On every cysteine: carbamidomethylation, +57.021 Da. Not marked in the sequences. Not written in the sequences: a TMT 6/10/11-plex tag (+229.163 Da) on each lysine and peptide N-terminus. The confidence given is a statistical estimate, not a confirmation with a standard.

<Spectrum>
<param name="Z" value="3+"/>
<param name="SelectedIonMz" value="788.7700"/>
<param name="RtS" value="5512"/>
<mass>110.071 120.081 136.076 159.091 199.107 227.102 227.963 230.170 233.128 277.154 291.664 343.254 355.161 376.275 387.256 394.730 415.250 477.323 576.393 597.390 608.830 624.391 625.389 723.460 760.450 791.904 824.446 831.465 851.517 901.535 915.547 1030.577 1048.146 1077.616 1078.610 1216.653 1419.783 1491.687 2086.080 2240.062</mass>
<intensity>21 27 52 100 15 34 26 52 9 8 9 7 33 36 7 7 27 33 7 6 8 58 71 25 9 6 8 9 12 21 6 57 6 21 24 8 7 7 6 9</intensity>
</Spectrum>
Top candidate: NAPLYLEWAPEQVFTK 0.99
PTMs: only the fixed ones
Elemental formula: C107[13C]8H172N22[15N]2O29
Monoisotopic mass: 2363.2931 Da
Bonds covered: 11 of 15
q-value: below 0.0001
Annotated peaks:
- 159.09: Imm-W
- 625.39: b4
- 624.39: y3
- 1030.58: b7
- 230.17: cleaved tag
- 136.08: Imm-Y
- 376.28: y1
- 227.10: internal PE
- 355.16: internal PEQ
- 477.32: y2
- 120.08: Imm-F
- 415.25: b2
- 723.46: y4
- 1078.61: y7 iso1
- 901.54: b6
- 1077.62: y7
- 199.11: internal PE-28
- 851.52: y5
- 1216.65: b8
- 277.15: internal LY
- 387.26: a2
- 597.39: a4

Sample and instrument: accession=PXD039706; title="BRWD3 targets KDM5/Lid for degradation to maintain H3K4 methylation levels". Organism: Drosophila melanogaster. Experimental condition: material: embryos; time: 18-24 h after egg laying; extract: anti-HA immunoprecipitation; mixed conditions: BRWD3-HA IP and Oregon-R control IP, 3 replicates each. enzyme=trypsin. Fragment spectra were generated by HCD and measured on Orbitrap Fusion.